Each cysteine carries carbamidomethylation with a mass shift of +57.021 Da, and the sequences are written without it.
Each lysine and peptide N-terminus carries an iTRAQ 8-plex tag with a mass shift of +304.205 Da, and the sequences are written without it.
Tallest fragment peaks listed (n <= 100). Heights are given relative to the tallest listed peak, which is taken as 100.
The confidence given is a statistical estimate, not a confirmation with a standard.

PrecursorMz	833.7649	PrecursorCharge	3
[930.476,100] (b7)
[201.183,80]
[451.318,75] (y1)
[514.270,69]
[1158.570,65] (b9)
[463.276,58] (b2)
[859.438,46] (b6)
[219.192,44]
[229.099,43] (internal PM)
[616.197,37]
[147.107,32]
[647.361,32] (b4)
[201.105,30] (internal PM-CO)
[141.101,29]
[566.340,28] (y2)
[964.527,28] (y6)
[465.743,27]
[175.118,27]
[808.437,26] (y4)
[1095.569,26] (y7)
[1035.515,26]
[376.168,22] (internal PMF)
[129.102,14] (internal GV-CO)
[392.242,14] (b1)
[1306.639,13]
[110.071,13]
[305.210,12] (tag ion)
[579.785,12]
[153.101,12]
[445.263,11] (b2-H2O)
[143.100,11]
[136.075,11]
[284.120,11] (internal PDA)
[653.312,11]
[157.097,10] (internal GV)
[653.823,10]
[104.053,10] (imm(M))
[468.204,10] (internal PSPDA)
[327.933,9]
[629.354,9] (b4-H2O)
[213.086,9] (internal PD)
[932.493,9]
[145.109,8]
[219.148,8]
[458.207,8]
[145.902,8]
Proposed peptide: SAPSPDAPMFVMGVNQDK
Assignment confidence: firm, 99%
Chemical formula: C95[13C]14H175N27[15N]2O33S2
Mass error: -1.2 ppm
Intensity explained: 57%
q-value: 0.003
From protein: glyceraldehyde-3-phosphate dehydrogenase (phosphorylating) (GAPDH, F8QMS9)
Protein's organism: Ctenopharyngodon idella
Neutral mass: 2498.273 Da
Residues whose order the peaks leave open: P3-S4, P5-D6, P8-M9, F10-V11, G13-V14, N15-Q16

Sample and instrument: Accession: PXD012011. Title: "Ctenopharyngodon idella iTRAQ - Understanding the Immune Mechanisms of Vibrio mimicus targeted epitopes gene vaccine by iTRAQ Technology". In terms of species, the sample is from Ctenopharyngodon idella. Proteins were subjected to digestion with trypsin. Acquisition instrument: Q Exactive.